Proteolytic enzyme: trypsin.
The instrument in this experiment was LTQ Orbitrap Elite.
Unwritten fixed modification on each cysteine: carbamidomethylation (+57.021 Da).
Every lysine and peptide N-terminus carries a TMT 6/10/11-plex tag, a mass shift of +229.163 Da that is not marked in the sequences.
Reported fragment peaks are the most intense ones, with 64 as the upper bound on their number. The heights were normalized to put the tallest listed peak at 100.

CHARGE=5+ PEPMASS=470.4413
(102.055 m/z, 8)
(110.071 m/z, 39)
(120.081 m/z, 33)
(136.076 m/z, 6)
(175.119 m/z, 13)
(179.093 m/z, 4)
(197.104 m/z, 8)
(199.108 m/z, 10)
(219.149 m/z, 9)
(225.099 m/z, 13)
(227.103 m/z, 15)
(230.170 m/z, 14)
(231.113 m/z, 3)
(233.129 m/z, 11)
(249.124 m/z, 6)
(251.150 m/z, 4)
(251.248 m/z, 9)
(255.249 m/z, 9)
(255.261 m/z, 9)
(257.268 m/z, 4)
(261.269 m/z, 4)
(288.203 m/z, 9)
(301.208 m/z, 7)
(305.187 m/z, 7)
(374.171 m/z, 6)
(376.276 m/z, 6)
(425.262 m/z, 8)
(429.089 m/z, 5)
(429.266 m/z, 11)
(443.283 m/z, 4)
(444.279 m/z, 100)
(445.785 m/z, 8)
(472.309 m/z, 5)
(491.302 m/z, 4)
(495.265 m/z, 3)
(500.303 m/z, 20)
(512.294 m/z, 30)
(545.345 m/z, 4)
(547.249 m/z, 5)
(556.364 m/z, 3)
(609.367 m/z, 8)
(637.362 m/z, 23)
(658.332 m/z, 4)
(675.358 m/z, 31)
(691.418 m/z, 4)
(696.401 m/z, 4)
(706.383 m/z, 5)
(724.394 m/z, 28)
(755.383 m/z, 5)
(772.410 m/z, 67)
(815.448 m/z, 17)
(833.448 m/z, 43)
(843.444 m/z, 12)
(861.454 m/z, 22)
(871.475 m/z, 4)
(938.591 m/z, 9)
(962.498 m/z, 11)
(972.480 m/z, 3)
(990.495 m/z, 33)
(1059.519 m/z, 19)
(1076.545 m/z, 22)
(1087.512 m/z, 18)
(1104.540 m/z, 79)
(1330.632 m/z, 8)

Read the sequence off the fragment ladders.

The precursor at m/z 470.4413, charge 5+, has a neutral mass of 2347.170 Da.

Here is the y series, read from the C-terminus and starting from water plus a proton (19.018):
y1 175.119: +156.101 = R
y2 288.203: +113.084 = L/I
y3 425.262: +137.059 = H
y4 512.294: +87.032 = S
y5 675.358: +163.064 = Y
y6 772.410: +97.052 = P
y7 871.475: +99.065 = V
End of the y ladder to MH+: 1476.70 = a gap that this step does not resolve

Take a proton (1.007) as the start and read the b series from the N-terminus:
b1 301.208: +300.201 = A with the terminal +229.16
b2 429.266: +128.058 = Q
b3 500.303: +71.037 = A
b4 637.362: +137.059 = H
b5 724.394: +87.032 = S
b6 861.454: +137.060 = H
b7 990.495: +129.041 = E
b8 1104.540: +114.045 = N
b10 1330.632: +226.092 = a gap consistent with E + P

b 1330.632 plus y 871.475 differs from the neutral mass plus two protons by 147.08 = F

Putting the steps together: AQAHSHEN{226.092}FVPYSHLR. This is not a full sequence. Read L as L or I.

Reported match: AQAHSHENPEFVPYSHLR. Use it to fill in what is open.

PE weighs 226.095, for the gap of 226.092.
The whole peptide comes to 2347.166 Da, against 2347.170 measured.

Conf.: 99%
Labelled peaks: 1104.540 = b(8) | 772.410 = y(6) | 110.071 = imm. H | 120.081 = imm. F | 990.495 = b(7) | 675.358 = y(5) | 512.294 = y(4) | 724.394 = b(5) | 637.362 = b(4) | 861.454 = b(6) | 1076.545 = a(8) | 500.303 = b(3) | 1087.512 = b(8)-NH3 | 227.103 = internal PE | 230.170 = whole tag | 175.119 = y(1) | 225.099 = internal HS | 843.444 = b(6)-H2O | 429.266 = b(2) | 962.498 = a(7) | 199.108 = internal PE-CO | 288.203 = y(2) | 1330.632 = b(10) | 609.367 = a(4) | 197.104 = internal HS-CO | 425.262 = y(3) | 102.055 = imm. E | 301.208 = b(1) | 136.076 = imm. Y | 374.171 = internal PEF | 706.383 = b(5)-H2O | 755.383 = y(6)-NH3 | 472.309 = a(3) | 871.475 = y(7) | 696.401 = a(5) | 658.332 = y(5)-NH3 | 251.150 = internal HL | 972.480 = b(7)-H2O | 495.265 = y(4)-NH3